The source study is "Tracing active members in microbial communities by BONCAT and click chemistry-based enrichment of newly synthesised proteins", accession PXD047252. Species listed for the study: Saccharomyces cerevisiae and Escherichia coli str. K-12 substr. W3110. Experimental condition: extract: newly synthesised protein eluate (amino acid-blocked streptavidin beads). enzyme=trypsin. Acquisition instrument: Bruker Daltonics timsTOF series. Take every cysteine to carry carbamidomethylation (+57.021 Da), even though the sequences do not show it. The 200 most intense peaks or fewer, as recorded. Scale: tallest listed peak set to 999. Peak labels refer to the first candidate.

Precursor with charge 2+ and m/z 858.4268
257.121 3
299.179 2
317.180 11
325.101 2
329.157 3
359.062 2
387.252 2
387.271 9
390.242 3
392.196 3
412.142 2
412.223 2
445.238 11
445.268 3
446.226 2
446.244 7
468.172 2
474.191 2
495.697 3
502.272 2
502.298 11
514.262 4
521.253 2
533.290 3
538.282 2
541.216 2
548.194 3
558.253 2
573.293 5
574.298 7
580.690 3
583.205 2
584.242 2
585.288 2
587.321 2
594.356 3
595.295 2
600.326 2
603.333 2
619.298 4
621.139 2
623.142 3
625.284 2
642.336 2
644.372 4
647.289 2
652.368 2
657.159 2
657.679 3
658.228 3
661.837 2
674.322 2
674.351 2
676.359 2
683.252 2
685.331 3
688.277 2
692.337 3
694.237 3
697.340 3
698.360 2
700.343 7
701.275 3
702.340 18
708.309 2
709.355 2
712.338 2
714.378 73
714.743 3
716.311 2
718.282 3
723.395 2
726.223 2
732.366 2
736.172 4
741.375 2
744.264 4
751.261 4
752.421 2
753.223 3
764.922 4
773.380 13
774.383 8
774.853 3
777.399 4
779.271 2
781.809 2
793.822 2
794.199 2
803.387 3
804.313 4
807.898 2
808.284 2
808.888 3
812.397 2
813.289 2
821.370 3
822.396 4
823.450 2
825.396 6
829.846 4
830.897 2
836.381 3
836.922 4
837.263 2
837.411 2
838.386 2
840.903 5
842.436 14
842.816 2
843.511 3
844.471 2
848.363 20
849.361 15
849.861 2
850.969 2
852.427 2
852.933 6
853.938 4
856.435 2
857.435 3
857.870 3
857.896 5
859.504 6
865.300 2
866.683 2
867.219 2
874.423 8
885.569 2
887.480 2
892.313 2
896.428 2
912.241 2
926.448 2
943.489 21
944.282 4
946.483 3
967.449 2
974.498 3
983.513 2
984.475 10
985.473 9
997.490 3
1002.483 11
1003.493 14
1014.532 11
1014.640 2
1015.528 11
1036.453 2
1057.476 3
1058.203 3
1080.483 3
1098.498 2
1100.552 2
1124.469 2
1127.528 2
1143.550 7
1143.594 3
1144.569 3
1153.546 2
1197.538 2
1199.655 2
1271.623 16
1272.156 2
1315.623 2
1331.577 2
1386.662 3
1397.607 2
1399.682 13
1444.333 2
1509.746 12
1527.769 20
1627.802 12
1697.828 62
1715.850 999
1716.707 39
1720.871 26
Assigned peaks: 1715.850 is precursor, 714.378 is y6, 943.489 is y8, 1527.769 is y13, 702.340 is b6, 1271.623 is y11, 842.436 is y7, 773.380 is b7, 1399.682 is y12, 502.298 is y4, 317.180 is b3, 445.238 is b4, 1002.483 is b9, 984.475 is b9-H2O, 985.473 is b9-H2O+i, 387.271 is y3, 774.383 is b7+i, 874.423 is b8, 700.343 is y12^2, 573.293 is b5, 997.490 is y9-NH3, 1197.538 is b11-NH3, 926.448 is y8-NH3, 674.351 is a6
Proposed sequence: STKQQEATQPDDVIR
Confidence: 99%
Mods: none; Mass error: -5.6 ppm; Explained intensity: 68%; Bonds covered: 10 of 14; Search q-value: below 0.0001; Species: Escherichia coli; Measured neutral mass: 1714.839 Da; Order taken from the database: S1-T2, P10-D11, V13-R15